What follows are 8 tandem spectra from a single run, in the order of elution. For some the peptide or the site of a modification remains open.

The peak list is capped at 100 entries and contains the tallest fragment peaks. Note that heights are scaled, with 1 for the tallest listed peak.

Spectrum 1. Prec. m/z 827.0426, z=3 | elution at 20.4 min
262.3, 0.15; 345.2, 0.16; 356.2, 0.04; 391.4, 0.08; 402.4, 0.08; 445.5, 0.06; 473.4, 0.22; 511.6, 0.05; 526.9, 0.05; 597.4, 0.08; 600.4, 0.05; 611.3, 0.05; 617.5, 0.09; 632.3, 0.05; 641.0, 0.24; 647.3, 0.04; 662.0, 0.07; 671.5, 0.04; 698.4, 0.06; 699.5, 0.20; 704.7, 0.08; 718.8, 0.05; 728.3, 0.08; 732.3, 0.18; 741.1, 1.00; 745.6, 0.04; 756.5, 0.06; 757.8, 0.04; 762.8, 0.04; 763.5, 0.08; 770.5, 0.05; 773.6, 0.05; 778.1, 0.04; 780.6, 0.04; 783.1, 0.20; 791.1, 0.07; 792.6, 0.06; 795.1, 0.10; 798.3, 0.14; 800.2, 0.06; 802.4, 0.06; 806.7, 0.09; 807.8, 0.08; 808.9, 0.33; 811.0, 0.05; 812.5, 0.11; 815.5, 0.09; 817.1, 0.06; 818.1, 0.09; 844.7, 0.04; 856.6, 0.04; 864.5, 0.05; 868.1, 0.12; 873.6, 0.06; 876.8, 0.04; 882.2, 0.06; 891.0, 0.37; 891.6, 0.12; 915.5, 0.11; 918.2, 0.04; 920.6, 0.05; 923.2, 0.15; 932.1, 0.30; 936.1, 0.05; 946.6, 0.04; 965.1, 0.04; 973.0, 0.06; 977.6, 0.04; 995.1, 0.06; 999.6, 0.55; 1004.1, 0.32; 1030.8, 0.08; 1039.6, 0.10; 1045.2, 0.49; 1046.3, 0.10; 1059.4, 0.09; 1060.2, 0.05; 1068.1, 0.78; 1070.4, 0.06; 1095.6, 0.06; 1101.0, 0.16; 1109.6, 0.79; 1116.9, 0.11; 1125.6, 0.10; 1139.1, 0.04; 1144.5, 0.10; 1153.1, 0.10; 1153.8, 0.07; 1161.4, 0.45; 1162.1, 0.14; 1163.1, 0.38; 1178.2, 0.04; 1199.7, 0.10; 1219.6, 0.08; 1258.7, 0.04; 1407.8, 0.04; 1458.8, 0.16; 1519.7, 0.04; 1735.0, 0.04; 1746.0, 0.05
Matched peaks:
262.3 y2
391.4 y3
617.5 y5
745.6 y6
915.5 y8
1258.7 y11
741.1 y13++
798.3 y14++
891.0 y16++
1004.1 y18++
1039.6 y19++
1068.1 y20++
345.2 b1
402.4 b2
473.4 b3
699.5 b5
756.5 b6
999.6 b8
718.8 b12++
783.1 b13++
868.1 b15++
932.1 b16++
1045.2 b18++
1109.6 b19++
1153.1 b20++
600.4 y5-NH3
923.2 b16-H2O++
671.5 a5
Candidate: (tmt)-DGAPEGQDAENTQAVQPEESR plus a sodium ion in place of a proton (+21.982 Da), site not determined - fairly high

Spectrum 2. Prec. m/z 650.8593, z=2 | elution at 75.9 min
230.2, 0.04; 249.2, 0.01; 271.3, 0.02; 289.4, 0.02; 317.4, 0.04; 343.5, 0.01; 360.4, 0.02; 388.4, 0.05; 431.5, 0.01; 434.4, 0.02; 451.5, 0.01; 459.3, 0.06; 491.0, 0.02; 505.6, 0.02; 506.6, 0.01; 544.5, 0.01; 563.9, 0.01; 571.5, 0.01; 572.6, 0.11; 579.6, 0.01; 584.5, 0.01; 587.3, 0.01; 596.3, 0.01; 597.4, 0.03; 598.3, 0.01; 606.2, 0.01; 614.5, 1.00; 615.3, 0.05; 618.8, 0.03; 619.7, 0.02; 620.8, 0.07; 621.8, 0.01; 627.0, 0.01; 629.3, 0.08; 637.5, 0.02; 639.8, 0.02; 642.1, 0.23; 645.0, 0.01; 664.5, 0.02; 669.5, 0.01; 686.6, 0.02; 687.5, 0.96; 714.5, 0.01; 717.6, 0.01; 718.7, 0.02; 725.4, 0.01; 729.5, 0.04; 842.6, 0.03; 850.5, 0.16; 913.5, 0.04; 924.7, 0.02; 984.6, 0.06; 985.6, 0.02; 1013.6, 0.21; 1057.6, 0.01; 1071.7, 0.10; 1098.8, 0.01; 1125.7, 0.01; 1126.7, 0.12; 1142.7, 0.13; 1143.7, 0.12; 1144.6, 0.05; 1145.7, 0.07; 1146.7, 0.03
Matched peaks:
614.5 y4
729.5 y5
842.6 y6
913.5 y7
984.6 y8
317.4 b1
388.4 b2
459.3 b3
572.6 b4
687.5 b5
850.5 b6
1013.6 b7
1126.7 b8
271.3 y2-NH3
434.4 y3-NH3
597.4 y4-NH3
642.1 precursor-H2O++
Candidate: (tmt)-SAAIDYYLR - high
Modified residues: a TMT 6/10/11-plex tag on the N-terminus; Molecular formula: C57[13C]4H94N13[15N]O17; Share of listed intensity explained: 72%; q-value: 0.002

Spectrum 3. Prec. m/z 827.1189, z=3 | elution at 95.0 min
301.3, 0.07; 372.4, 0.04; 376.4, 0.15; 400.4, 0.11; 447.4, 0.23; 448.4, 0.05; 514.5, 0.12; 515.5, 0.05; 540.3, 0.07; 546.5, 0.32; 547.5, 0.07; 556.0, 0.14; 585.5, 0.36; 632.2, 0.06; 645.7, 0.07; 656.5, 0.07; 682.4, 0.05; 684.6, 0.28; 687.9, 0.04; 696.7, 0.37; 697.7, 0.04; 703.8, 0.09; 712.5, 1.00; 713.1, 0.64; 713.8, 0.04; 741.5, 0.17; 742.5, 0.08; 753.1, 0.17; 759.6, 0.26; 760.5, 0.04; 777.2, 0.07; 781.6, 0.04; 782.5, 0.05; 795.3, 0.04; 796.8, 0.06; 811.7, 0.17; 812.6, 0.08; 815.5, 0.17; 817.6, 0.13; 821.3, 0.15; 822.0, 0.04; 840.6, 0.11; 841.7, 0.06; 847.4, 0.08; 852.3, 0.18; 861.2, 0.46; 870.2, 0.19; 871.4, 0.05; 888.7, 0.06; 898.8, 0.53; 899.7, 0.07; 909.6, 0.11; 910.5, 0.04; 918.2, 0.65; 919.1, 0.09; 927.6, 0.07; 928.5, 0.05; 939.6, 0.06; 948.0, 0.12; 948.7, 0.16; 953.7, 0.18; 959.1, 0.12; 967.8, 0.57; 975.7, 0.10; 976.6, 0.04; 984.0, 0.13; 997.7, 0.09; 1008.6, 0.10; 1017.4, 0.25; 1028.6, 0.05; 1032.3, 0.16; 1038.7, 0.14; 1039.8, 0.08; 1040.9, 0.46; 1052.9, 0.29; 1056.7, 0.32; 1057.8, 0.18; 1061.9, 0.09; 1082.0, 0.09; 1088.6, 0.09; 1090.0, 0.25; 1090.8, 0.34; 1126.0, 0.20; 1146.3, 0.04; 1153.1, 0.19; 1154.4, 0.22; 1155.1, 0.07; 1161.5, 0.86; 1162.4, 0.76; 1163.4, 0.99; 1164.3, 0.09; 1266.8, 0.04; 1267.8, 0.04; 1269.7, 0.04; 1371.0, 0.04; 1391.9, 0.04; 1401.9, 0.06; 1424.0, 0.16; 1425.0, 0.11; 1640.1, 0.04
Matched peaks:
376.4 y1
447.4 y2
546.5 y3
645.7 y4
759.6 y5
888.7 y6
975.7 y7
1088.6 y8
1424.0 y11
712.5 y11++
777.2 y12++
1640.1 y13
870.2 y14++
898.8 y15++
948.0 y16++
984.0 y17++
1040.9 y18++
301.3 b1
400.4 b2
514.5 b3
585.5 b4
684.6 b5
741.5 b6
840.6 b7
927.6 b8
1056.7 b9
1391.9 b12
696.7 b12++
753.1 b13++
861.2 b15++
918.2 b16++
967.8 b17++
1017.4 b18++
1052.9 b19++
811.7 y13-H2O++
1038.7 b9-H2O
852.3 b15-H2O++
372.4 a2
656.5 a5
821.3 precursor-H2O+++
448.4 y2 iso1
515.5 b3 iso1
547.5 y3 iso1
742.5 b6 iso1
760.5 y5 iso1
841.7 b7 iso1
928.5 b8 iso1
976.6 y7 iso1
1057.8 b9 iso1
1425.0 y11 iso1
Candidate: (tmt)-AVNAVGVSEPSEISENVVAK(tmt) + a sodium ion in place of a proton (+21.982 Da) (site open) - fairly high

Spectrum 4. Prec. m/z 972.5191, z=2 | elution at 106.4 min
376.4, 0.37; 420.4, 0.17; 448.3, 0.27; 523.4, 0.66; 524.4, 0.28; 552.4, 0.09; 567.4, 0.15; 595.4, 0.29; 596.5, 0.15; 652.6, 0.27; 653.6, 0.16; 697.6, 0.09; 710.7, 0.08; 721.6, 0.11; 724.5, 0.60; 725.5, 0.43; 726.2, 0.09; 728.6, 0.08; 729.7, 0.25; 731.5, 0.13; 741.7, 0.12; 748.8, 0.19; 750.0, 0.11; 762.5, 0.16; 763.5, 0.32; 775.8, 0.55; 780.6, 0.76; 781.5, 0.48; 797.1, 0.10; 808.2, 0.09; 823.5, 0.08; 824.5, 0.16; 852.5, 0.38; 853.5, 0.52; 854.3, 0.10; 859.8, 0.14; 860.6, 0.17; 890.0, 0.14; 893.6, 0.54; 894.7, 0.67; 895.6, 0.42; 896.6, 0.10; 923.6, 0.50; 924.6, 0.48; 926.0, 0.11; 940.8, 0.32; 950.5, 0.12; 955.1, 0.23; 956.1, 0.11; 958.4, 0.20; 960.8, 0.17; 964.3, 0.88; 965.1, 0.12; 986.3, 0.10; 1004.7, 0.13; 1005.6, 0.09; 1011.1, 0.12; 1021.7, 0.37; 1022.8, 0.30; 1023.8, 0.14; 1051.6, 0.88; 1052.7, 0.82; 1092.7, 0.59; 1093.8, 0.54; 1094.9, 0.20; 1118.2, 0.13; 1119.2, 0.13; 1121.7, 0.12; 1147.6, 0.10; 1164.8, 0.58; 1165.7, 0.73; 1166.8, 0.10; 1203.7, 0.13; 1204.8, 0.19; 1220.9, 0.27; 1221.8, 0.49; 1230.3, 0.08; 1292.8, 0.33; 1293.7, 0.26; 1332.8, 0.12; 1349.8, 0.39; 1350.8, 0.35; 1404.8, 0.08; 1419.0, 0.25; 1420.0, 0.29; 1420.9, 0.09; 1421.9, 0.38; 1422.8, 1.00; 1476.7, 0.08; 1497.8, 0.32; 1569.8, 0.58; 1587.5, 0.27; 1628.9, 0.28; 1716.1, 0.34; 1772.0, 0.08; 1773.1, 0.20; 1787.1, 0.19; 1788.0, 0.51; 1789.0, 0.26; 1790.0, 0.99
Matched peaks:
376.4 y1
523.4 y2
652.6 y3
780.6 y4
893.6 y5
1021.7 y6
1092.7 y7
1220.9 y8
1349.8 y9
448.3 b2
595.4 b3
724.5 b4
852.5 b5
923.6 b6
1051.6 b7
1164.8 b8
1292.8 b9
1421.9 b10
762.5 y4-H2O
1004.7 y6-NH3
1203.7 y8-NH3
1332.8 y9-NH3
1147.6 b8-NH3
1404.8 b10-NH3
420.4 a2
567.4 a3
824.5 a5
524.4 y2 iso1
596.5 b3 iso1
781.5 y4 iso1
1005.6 y6-NH3 iso1
1022.8 y6 iso1
1293.7 b9 iso1
1350.8 y9 iso1
Candidate: (tmt)-SMFEQAQIQEFK(tmt) - high
Modified residues: a TMT 6/10/11-plex tag on the N-terminus and a TMT 6/10/11-plex tag on K12; Molecular formula: C82[13C]8H140N18[15N]2O25S; Share of listed intensity explained: 39%; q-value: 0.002

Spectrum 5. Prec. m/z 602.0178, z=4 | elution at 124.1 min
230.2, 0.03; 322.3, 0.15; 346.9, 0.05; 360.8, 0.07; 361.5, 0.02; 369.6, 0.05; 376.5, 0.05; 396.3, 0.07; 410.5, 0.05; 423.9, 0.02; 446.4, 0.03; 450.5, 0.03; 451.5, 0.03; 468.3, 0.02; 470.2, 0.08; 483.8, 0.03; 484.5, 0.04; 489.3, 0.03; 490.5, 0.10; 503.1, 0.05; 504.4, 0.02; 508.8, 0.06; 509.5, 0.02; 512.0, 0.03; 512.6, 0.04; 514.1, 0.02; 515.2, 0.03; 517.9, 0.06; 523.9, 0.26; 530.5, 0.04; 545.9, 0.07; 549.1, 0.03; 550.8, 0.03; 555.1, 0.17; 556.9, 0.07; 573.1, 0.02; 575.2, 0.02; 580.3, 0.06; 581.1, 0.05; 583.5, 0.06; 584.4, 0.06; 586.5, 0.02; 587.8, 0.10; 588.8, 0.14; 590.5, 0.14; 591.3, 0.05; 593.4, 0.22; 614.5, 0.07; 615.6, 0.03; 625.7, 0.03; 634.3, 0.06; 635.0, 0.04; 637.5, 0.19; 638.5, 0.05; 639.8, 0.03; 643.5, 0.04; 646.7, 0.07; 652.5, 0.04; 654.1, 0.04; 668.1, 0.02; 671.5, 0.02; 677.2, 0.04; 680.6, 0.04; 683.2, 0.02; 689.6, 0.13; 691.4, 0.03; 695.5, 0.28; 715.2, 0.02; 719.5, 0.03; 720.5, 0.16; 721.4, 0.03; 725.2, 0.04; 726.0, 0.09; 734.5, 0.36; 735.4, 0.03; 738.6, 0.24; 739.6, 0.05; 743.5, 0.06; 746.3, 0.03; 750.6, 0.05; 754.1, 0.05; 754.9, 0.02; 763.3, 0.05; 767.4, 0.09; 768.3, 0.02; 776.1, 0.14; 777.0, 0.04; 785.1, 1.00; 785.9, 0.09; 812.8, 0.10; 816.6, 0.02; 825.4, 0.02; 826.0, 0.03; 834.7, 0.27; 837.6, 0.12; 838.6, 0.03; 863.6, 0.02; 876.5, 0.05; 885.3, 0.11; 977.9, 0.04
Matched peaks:
322.3 y2
614.5 y4
743.5 y5
734.5 y11++
785.1 y12++
834.7 y13++
885.3 y14++
490.5 b2
637.5 b3
738.6 b4
837.6 b5
776.1 y12-H2O++
720.5 b4-H2O
615.6 y4 iso1
638.5 b3 iso1
721.4 b4-H2O iso1
739.6 b4 iso1
838.6 b5 iso1
Candidate: (tmt)-MEFTVTSLDENQEYEFR with a calcium ion in place of two protons (+37.947 Da); the site is not settled - fairly high

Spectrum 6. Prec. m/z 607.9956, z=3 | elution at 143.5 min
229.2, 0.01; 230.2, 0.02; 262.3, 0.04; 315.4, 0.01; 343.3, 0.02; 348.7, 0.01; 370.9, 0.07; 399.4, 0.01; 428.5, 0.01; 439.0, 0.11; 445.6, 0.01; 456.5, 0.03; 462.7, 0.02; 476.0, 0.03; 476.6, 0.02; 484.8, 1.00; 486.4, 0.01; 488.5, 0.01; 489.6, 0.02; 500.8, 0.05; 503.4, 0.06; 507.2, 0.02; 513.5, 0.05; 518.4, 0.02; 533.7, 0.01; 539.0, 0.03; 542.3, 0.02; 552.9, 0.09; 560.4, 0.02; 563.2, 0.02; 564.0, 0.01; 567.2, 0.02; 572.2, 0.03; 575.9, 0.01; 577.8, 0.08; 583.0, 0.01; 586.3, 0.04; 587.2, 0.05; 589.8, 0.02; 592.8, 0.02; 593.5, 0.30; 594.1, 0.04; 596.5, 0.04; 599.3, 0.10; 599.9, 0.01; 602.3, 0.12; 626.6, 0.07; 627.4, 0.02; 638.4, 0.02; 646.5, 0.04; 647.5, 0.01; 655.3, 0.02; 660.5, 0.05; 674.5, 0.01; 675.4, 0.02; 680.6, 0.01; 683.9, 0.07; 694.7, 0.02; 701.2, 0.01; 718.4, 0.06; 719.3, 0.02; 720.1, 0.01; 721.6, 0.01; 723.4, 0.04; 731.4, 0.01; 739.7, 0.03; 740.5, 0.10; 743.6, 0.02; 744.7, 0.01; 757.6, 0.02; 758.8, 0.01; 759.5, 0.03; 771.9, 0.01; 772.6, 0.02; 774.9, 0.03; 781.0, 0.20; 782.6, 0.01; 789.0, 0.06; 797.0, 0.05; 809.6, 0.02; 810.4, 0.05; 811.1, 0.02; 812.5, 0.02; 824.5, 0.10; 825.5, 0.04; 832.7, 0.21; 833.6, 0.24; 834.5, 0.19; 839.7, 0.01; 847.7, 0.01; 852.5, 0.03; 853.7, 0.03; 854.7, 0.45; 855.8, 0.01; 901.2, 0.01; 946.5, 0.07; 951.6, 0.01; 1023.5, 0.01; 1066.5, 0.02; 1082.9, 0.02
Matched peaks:
503.4 y4
718.4 y6
946.5 y8
542.3 y9++
683.9 y12++
740.5 y13++
343.3 b1
456.5 b2
513.5 b3
626.6 b4
739.7 b5
439.0 b6++
552.9 b8++
660.5 b10++
789.0 b12++
824.5 b13++
602.3 precursor-H2O+++
627.4 b4 iso1
719.3 y6 iso1
Candidate: (tmt)-LLGILDVENTPC(cam)AR, carrying a sodium ion in place of a proton (+21.982 Da) at an undetermined site - low

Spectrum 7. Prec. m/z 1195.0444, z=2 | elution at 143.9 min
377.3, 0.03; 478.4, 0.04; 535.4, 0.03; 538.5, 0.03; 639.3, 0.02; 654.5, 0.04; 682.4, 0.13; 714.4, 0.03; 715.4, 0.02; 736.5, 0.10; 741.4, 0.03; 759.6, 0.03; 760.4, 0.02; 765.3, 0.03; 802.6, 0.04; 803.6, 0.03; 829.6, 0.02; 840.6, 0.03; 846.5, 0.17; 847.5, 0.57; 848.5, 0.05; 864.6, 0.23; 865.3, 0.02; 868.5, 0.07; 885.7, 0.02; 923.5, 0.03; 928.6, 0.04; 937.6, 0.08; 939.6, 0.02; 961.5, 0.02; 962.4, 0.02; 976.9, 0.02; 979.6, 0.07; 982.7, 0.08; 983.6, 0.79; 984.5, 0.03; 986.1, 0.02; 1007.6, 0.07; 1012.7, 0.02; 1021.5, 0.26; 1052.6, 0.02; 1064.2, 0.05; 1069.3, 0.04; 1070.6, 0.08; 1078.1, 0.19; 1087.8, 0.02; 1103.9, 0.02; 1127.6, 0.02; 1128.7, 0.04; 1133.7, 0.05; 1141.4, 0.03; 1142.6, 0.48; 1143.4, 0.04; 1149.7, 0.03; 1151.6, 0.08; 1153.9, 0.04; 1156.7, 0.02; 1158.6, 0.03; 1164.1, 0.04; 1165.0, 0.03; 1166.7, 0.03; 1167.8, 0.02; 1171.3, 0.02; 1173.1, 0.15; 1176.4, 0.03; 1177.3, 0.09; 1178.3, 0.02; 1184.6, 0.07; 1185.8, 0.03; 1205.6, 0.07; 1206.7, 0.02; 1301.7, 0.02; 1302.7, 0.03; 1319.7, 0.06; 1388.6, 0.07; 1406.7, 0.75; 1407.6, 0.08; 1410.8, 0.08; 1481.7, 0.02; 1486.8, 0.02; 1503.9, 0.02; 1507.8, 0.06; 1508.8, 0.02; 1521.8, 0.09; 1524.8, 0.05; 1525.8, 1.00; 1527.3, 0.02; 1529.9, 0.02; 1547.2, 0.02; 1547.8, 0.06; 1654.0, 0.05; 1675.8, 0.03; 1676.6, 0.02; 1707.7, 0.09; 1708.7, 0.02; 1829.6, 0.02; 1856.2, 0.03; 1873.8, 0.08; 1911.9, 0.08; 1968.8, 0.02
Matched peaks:
538.5 y5
639.3 y6
736.5 y7
864.6 y8
979.6 y9
1205.6 y11
1319.7 y12
1406.7 y13
1521.8 y14
1707.7 y15
1911.9 y17
377.3 b1
478.4 b2
535.4 b3
682.4 b4
868.5 b5
983.6 b6
1070.6 b7
1184.6 b8
1410.8 b10
1525.8 b11
1654.0 b12
846.5 y8-H2O
847.5 y8-NH3
1301.7 y12-H2O
1302.7 y12-NH3
1388.6 y13-H2O
1052.6 b7-H2O
1166.7 b8-H2O
1507.8 b11-H2O
654.5 a4
840.6 a5
848.5 y8-NH3 iso1
984.5 b6 iso1
1167.8 b8-H2O iso1
1206.7 y11 iso1
1407.6 y13 iso1
1708.7 y15 iso1
Candidate: (tmt)-FTGFWDSNPEDQPTPAIES with a sodium ion in place of a proton (+21.982 Da) (unlocalised) - fairly high

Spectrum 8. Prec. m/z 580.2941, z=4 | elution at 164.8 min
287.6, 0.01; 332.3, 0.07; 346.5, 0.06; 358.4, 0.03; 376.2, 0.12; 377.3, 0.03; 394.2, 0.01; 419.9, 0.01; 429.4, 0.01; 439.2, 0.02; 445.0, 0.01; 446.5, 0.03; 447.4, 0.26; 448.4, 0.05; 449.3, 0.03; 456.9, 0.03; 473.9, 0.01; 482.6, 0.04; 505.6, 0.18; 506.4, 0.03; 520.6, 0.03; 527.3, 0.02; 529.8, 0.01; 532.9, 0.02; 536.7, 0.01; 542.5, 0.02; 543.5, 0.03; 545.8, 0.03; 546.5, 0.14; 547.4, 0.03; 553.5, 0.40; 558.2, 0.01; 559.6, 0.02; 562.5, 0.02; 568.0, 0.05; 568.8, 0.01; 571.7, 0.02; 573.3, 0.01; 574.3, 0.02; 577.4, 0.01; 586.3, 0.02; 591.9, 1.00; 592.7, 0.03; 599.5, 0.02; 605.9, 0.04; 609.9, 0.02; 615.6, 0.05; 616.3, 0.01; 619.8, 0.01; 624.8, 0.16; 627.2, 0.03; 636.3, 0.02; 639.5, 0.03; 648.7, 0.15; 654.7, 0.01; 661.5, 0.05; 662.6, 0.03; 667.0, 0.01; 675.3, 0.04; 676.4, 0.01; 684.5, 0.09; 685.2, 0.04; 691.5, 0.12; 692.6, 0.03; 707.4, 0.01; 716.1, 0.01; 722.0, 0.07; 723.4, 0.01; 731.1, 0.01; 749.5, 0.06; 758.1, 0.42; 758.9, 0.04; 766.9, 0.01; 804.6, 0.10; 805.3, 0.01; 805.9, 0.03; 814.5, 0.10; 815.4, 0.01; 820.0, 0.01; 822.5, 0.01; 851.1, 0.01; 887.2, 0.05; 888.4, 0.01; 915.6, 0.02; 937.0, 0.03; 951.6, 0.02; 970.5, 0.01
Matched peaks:
376.2 y1
447.4 y2
546.5 y3
661.5 y4
814.5 y5
684.5 y10++
758.1 y11++
691.5 b3
804.6 b4
377.3 y1 iso1
448.4 y2 iso1
547.4 y3 iso1
692.6 b3 iso1
815.4 y5 iso1
Candidate: (tmt)-QFWIFDVQNPDDVAK(tmt) with a calcium ion in place of two protons (+37.947 Da) (unlocalised) - fairly high

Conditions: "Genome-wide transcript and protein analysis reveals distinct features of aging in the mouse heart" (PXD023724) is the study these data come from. The sample under study is from Mus musculus. Cross-sectional aging study of hearts from genetically diverse Diversity Outbred mice at 6, 12 and 18 months of age, combining transcriptome and TMT proteome data to find age-related changes and genetic loci modulating them. Ten mice of mixed age and sex were labelled per TMT 10-plex batch, and each batch was fractionated. Sample conditions: strain: Diversity Outbred; material: heart; mixed in run: 10 mice of ages 6, 12 and 18 months, both sexes. Proteolysis was carried out with trypsin. Fragmentation by CID; spectra measured on Orbitrap Fusion. Expect fragment mass errors of up to 0.5 m/z.